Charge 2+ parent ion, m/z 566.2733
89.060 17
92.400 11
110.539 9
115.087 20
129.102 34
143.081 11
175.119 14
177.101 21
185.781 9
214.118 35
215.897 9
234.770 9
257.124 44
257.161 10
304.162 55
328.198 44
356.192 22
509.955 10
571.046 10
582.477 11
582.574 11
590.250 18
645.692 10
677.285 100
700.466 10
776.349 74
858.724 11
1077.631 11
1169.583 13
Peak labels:
ion	m/z
y1 +R	175.119
y2 +E	304.162
y5 +GND	590.250
y6 +S	677.285
y7 +V	776.349
b2 +AA	143.081
b4 +GG	257.124
b5 +V	356.192
a2	115.087
a5	328.198
int. GGV	214.118
Best candidate: AAGGVVSGNDER, 0.99
Mods: none; Formula: C44H74N16O19; Precursor mass error: +0.4 ppm; Share of listed intensity explained: 66%; Backbone bonds with an ion: 7 of 11; From protein: ATP-dependent zinc metalloprotease FtsH (ftsH, P71408); Position in protein: 279-290; Organism: Helicobacter pylori; Observed mass: 1130.532 Da; Stretches of unproven order: G8-D10

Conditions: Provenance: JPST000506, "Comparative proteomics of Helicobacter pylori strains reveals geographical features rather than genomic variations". Sample conditions: organism: Helicobacter pylori. Proteins were cut into peptides with trypsin.